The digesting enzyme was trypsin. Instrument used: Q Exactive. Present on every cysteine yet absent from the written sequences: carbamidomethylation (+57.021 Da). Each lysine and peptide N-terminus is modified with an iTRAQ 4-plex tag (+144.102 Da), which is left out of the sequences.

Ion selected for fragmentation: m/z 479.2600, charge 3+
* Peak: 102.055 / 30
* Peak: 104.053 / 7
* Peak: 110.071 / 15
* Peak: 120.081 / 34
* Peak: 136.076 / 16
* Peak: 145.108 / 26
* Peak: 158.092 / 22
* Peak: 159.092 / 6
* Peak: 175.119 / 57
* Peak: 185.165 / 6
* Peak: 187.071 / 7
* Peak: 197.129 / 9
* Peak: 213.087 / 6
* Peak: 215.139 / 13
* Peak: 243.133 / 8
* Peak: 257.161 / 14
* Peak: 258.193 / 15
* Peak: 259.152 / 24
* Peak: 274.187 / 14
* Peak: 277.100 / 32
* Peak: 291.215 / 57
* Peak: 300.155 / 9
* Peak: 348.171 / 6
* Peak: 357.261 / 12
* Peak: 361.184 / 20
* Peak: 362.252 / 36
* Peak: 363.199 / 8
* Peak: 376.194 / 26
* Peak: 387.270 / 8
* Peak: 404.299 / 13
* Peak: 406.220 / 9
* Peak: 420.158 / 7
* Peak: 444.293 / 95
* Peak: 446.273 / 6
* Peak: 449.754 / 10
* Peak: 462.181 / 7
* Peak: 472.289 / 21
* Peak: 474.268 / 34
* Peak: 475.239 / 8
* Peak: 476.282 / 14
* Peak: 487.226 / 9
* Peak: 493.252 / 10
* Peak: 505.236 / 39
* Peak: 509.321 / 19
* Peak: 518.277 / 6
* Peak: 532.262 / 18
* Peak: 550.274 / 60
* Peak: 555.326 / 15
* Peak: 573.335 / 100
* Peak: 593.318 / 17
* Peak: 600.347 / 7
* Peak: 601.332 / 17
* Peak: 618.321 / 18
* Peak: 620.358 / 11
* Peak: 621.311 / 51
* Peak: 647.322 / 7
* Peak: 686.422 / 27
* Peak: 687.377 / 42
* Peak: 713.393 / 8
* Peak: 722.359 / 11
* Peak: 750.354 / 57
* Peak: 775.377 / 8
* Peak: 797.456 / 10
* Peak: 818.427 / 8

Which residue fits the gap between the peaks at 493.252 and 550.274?
The residue mass of glycine (G) is 57.021, which matches the gap of 57.022.

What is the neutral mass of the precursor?
Neutral mass = 3 × (m/z − 1.00728) = 1434.758 Da.

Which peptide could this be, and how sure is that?
NFSGAELEGLVR
Match confidence: very high

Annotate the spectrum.
y1 (175.119); y2 (274.187); y3 (387.270); y4 (444.293); y5 (573.335); y6 (686.422); b1 (259.152); b2 (406.220); b3 (493.252); b4 (550.274); b5 (621.311); b6 (750.354); y1-NH3 (158.092); y2-NH3 (257.161); y5-H2O (555.326); y7-H2O (797.456); b3-H2O (475.239); b4-H2O (532.262); a5 (593.318); a6 (722.359); internal-EG (187.071); internal-EL-CO (215.139); internal-EL (243.133); internal-LEG (300.155); imm E (102.055); imm F (120.081); intact tag (145.108)

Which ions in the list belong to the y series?
y1, y2, y3, y4, y5 and y6.